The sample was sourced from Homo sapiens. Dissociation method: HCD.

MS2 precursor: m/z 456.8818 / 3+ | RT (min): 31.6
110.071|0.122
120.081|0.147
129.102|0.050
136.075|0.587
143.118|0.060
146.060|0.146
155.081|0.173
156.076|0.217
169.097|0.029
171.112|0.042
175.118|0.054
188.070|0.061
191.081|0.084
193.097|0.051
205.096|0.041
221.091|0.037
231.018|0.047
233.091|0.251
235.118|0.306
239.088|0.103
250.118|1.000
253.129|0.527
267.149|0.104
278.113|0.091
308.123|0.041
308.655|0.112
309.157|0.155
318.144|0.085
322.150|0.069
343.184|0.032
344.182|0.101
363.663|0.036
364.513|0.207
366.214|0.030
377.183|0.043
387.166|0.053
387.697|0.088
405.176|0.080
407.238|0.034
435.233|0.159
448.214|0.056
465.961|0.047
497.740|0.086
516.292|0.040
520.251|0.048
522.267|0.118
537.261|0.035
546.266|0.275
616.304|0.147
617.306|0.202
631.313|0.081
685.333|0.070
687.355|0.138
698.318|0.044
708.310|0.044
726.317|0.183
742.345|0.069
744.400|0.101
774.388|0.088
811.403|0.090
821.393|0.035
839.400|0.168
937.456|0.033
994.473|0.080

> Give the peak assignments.
y1+ +H at 156.08, y2+ +P at 253.13, y3+ +I at 366.21, y6+ +PSH at 687.36, y6++ at 344.18, y7+ +S at 774.39, y7++ at 387.70, y8+ +Y at 937.46, y9+ +G at 994.47, y9++ at 497.74, y10++ +P at 546.27, y10+++ at 364.51, b2+ +NY at 278.11, y2-H2O+ at 235.12, y10-H2O++ at 537.26, a2+ at 250.12, int(PG) at 155.08, int(GY-CO) at 193.10, int(GY) at 221.09, int(GYS) at 308.12, int(YPG) at 318.14, int(PSH) at 322.15, int(PGYS) at 405.18, int(PSHI) at 435.23, imm(H) at 110.07, imm(Y) at 136.08

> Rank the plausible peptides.
NYPGYSPSHIPH - 99%